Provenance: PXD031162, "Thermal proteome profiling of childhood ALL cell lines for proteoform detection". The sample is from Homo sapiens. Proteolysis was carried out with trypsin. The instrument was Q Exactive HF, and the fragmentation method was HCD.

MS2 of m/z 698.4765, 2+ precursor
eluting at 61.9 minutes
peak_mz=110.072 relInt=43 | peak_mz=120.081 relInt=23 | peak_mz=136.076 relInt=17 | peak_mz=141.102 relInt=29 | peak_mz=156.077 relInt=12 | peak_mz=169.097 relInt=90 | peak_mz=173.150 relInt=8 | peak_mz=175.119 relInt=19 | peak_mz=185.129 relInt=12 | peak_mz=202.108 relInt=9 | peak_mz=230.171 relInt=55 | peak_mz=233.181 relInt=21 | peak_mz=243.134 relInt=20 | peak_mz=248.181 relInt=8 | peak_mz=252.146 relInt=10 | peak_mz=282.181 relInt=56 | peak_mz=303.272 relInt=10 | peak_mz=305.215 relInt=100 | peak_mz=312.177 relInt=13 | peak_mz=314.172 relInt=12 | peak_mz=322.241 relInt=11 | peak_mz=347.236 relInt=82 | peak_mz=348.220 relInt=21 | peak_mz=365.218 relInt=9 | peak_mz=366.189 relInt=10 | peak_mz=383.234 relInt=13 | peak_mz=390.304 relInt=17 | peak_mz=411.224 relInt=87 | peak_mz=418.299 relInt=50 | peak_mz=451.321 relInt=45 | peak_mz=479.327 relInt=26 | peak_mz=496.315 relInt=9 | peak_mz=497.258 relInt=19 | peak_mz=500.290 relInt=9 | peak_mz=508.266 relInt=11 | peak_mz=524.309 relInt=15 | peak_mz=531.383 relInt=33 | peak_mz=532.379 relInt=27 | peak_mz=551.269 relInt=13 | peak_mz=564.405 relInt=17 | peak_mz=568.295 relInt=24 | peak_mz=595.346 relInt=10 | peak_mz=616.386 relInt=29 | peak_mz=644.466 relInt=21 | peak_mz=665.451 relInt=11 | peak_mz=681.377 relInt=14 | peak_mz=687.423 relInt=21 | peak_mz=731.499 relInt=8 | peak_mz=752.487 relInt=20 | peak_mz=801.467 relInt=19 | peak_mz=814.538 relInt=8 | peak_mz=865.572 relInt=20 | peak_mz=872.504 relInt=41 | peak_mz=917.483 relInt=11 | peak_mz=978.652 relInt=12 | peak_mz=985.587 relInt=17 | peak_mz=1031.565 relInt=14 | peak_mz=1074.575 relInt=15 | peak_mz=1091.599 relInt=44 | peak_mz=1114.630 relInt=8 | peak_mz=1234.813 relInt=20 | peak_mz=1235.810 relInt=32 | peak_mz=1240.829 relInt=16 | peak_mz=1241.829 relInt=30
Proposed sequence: [TMTpro]-LILSTLK[TMTpro], 25%; alternatively [TMTpro]-LIISTLK[TMTpro], 25%; alternatively [TMTpro]-LLISTLK[TMTpro], 25%; alternatively [TMTpro]-ILLSTLK[TMTpro], 25%
Mass alone cannot separate the I and L versions.
Measured neutral mass: 1394.938 Da
Assigned peaks, assuming the first:
305.215 whole tag
390.304 a1
418.299 b1
451.321 y1
531.383 b2
564.405 y2
644.466 b3
665.451 y3
731.499 b4
752.487 y4
814.538 b5-H2O
865.572 y5
978.652 y6